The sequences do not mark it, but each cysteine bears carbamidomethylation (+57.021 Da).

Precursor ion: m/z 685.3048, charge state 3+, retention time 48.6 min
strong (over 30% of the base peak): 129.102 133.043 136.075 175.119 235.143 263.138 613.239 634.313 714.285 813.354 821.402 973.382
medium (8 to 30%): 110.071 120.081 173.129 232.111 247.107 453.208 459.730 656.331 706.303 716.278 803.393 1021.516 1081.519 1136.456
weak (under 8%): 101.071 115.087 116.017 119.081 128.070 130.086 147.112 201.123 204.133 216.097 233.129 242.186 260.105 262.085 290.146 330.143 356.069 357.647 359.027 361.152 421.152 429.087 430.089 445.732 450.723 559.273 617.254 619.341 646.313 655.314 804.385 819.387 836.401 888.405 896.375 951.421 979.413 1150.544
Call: YVLKDDSPYCVTCYDR
Confidence: 99%
Precursor error: +0.2 ppm; Explained intensity: 68%; Backbone bonds with an ion: 11 of 15; Measured neutral mass: 2052.893 Da
Annotation:
y1: 175.119
y2: 290.146
y3: 453.208
y4: 613.239
y5: 714.285
y5(2+): 357.647
y6: 813.354
y7: 973.382
y8: 1136.456
y9(2+): 617.254
b2: 263.138
b5: 619.341
b7: 821.402
b8(2+): 459.730
b9: 1081.519
b7-H2O: 803.393
b8-H2O(2+): 450.723
a2: 235.143
int. VT-CO: 173.129
int. VT: 201.123
int. CV-CO: 232.111
int. LK: 242.186
int. CV: 260.105
int. TC: 262.085
int. CVT: 361.152
int. PYC: 421.152
immonium C(cam): 133.043
immonium Y: 136.075

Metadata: The origin of the sample is Homo sapiens. Recorded for this sample: material: ejaculated spermatozoa. The protein sample was treated with trypsin for digestion. Fragmentation mode: HCD.